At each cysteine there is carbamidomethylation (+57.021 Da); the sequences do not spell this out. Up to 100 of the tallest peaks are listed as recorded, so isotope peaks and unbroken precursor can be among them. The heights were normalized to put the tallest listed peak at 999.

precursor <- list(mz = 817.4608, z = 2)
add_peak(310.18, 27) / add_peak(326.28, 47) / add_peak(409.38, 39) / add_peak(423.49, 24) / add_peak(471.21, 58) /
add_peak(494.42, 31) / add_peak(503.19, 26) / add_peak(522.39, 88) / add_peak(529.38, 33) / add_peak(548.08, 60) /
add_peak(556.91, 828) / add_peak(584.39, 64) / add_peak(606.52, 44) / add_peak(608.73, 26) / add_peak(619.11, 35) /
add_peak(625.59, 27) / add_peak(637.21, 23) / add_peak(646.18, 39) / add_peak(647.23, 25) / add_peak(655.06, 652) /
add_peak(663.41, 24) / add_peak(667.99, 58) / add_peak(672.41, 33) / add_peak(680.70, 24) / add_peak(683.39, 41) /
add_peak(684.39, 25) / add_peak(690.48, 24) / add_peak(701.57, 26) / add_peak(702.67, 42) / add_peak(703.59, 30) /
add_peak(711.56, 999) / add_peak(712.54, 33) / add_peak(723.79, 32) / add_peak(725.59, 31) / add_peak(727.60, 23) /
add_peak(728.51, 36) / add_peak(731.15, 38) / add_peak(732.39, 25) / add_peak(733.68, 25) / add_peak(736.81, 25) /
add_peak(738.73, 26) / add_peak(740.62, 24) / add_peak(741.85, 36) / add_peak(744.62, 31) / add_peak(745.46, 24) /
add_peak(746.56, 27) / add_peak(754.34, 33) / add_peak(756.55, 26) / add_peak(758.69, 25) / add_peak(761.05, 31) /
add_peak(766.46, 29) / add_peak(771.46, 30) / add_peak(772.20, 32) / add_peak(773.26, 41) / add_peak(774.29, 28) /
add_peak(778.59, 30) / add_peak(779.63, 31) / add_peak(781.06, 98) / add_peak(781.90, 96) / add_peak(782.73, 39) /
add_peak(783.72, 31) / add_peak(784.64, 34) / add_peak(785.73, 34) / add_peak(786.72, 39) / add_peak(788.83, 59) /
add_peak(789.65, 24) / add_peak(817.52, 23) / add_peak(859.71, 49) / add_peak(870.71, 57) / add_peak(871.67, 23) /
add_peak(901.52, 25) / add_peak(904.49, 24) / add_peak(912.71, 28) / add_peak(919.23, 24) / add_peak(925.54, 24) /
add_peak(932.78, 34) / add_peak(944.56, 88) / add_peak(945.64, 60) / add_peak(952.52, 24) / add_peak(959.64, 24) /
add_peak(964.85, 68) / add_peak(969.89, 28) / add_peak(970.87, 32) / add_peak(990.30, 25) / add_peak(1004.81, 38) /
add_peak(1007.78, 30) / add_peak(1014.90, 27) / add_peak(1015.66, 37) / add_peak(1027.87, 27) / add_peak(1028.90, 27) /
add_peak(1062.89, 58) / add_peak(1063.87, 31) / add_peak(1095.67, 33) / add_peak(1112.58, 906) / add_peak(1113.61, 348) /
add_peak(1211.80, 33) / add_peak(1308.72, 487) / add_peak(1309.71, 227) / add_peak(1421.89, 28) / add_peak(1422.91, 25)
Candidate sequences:
- IVLPVPAFNVINGGSH (confidence 99%)
Formula: C76H120N20O20; Backbone bonds with an ion: 7 of 15; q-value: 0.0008; Observed mass: 1632.907 Da
Fragment annotation: y5 471.21; y6 +I 584.39; y7 +V 683.39; y9 +FN 944.56; y11 +PA 1112.58; y11++ 556.91; y13 +PV 1308.72; y13++ 655.06; y14++ +L 711.56; b3 +IVL 326.28; b5 +PV 522.39; b7 +PA 690.48; b7-H2O 672.41; a5 494.42; y9 isotope 945.64; y11 isotope 1113.61; y13 isotope 1309.71

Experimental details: This sample is of Arabidopsis thaliana origin. Sample details: strain: Col-0; material: whole seedlings; genotype: overexpression of GFP-ΔMRF7 (lacking DUF593); treatment: GFP-Trap pull-down; time: 2 weeks; medium: half-strength MS agar; extract: GFP-Trap co-immunoprecipitate, in-gel trypsin digest. The protease here was trypsin. How were the spectra acquired? On LTQ Orbitrap Velos, using CID. Fragments were measured at unit resolution, so match them within 0.5 m/z.